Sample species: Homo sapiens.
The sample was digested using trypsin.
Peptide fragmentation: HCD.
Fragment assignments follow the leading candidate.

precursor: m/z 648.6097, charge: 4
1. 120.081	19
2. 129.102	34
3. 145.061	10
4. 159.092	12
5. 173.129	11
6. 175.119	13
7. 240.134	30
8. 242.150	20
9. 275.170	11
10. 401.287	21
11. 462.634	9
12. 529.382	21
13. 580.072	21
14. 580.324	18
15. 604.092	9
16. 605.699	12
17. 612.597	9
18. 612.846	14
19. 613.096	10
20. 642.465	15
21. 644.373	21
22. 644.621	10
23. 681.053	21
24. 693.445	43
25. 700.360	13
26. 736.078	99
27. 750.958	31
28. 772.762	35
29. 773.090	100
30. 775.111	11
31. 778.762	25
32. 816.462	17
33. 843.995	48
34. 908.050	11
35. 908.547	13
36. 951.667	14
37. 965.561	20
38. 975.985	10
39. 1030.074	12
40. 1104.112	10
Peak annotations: 175.119 (y1); 401.287 (y3); 529.382 (y4); 642.465 (y5); 951.667 (y8); 693.445 (y11^2); 462.634 (y11^3); 750.958 (y12^2); 843.995 (y13^2); 908.050 (y14^2); 605.699 (y14^3); 965.561 (y15^2); 1030.074 (y16^2); 736.078 (y17^3); 778.762 (y18^3); 816.462 (y19^3); 612.597 (y19^4); 145.061 (b2); 240.134 (b3-18); 242.150 (int LQ); 120.081 (immonium F); 159.092 (immonium W); 612.846 (y19^4 isotope); 613.096 (y19^4 2nd isotope); 908.547 (y14^2 isotope)
Proposed sequence: GSLQFEDKWDFMRPIVLKLLR (near certain)
PTMs: none
Chemical formula: C121H191N31O30S
Monoisotopic mass: 2590.4094 Da
Precursor error: +0.1 ppm
Bond coverage: 14 of 20
Taxon: Homo sapiens
Neutral mass: 2590.410 Da
Residues whose order the peaks leave open: G1-S2, F11-R13, P14-V16